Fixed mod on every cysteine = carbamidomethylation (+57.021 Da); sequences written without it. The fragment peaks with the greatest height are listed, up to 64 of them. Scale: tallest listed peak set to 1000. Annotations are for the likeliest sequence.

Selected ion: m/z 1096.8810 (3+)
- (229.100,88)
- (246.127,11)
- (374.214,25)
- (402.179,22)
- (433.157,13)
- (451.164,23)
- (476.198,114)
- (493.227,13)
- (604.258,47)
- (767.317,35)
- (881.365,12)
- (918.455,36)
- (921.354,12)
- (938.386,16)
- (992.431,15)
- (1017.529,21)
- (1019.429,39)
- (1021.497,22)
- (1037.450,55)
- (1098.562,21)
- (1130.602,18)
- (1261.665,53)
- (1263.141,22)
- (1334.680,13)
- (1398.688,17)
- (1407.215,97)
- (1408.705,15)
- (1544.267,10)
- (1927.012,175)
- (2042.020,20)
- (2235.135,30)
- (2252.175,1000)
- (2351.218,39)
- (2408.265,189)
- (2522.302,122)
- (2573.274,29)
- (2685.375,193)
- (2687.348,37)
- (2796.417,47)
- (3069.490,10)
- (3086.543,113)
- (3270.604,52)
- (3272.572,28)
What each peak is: 604.258 (y5); 1334.680 (b26-NH3++); 1398.688 (b27-NH3++); 1407.215 (b27++); 1408.705 (y12); 2573.274 (y23-H2O); 2685.375 (b26); 2796.417 (b27-NH3)
Candidate sequences:
#1 GVAQTPGSVEEDALLCGPVSKHKLPNQGEDR: 60%

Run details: The sample derives from Homo sapiens. Experimental condition: strain: HCT116; material: cells; treatment: DSP crosslinking; extract: immunoprecipitation, on-bead tryptic digest. Protease for the digest: trypsin. For these measurements the instrument was Q Exactive Plus. Where isotope peaks gave a fragment's charge, it was converted to its singly charged m/z.